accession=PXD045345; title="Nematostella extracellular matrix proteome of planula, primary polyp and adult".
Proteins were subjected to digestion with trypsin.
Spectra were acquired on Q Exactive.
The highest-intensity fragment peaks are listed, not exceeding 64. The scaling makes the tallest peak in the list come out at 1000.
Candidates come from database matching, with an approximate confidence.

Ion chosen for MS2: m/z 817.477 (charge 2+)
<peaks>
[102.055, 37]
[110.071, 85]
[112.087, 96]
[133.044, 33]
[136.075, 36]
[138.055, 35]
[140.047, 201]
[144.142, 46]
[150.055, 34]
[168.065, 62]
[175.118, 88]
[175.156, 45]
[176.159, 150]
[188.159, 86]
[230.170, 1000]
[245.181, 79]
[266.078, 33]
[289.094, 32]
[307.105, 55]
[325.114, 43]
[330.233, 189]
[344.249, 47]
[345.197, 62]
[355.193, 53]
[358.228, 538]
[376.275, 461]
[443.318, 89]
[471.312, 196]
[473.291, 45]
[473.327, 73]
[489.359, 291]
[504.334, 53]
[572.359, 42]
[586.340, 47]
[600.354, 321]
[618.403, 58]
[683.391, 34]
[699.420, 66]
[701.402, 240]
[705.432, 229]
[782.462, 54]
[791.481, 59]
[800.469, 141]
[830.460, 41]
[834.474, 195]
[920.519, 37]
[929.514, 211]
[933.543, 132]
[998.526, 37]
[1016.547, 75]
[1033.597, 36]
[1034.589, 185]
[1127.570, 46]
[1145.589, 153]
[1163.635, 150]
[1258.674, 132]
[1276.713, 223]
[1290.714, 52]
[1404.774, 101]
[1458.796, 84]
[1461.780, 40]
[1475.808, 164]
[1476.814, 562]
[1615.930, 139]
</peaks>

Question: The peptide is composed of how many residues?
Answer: It has 10 residues.

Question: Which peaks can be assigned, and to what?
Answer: y1 (376.28); y2 (489.36); y3 (618.40); y4 (705.43); y5 (834.47); y6 (933.54); y7 (1034.59); y8 (1163.64); y9 (1276.71); b1 (358.23); b2 (471.31); b3 (600.35); b4 (701.40); b5 (800.47); b6 (929.51); b7 (1016.55); b8 (1145.59); b9 (1258.67); b4-H2O (683.39); b5-H2O (782.46); b7-H2O (998.53); b8-H2O (1127.57); a1 (330.23); a2 (443.32); a3 (572.36); imm E (102.06); whole tag (230.17)

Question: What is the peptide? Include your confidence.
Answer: [TMT6plex]-QLETVESELK[TMT6plex]
ID confidence: very high, 99%

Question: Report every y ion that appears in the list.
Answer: y1, y2, y3, y4, y5, y6, y7, y8 and y9.

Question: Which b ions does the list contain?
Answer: b1, b2, b3, b4, b5, b6, b7, b8 and b9.

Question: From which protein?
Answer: Oligomycin sensitivity conferral protein (NEMVEDRAFT_v1g94346, A7RV43), residues 53 to 62.